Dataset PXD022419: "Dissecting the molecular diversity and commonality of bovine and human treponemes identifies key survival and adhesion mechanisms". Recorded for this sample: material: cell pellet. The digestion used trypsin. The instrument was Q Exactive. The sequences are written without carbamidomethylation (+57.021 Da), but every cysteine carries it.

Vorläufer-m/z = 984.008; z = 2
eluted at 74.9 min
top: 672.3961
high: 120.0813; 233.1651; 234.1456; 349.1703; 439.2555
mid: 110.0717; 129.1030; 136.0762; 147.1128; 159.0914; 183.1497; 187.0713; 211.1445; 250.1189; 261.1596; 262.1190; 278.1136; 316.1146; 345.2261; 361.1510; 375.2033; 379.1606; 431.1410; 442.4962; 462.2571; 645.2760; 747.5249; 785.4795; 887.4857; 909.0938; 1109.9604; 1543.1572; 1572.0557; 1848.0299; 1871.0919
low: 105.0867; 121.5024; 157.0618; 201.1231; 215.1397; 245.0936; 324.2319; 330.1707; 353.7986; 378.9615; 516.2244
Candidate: LFNYTLDAEDIPLLDSK
Estimated probability: 0.99
Mods: none; Elemental formula: C90H139N19O30; Bond coverage: 8 of 16; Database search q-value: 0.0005; Protein: Protein translocase subunit SecA (secA, A0AAE6M922); Precursor neutral mass: 1966.001 Da; Residues whose order the peaks leave open: L1-F2, Y4-D10, P12-L13
Peak identities: {"147.1128": "y1", "234.1456": "y2", "349.1703": "y3", "462.2571": "y4", "672.3961": "y6", "785.4795": "y7", "261.1596": "b2", "375.2033": "b3", "129.1030": "y1-H2O", "233.1651": "a2", "183.1497": "internal IP-CO", "187.0713": "internal DA", "211.1445": "internal IP", "215.1397": "internal TL", "250.1189": "internal NY-CO", "262.1190": "internal FN", "278.1136": "internal NY", "316.1146": "internal DAE", "361.1510": "internal NYT-H2O", "379.1606": "internal NYT", "431.1410": "internal DAED", "439.2555": "internal DIPL", "120.0813": "immonium F", "136.0762": "immonium Y"}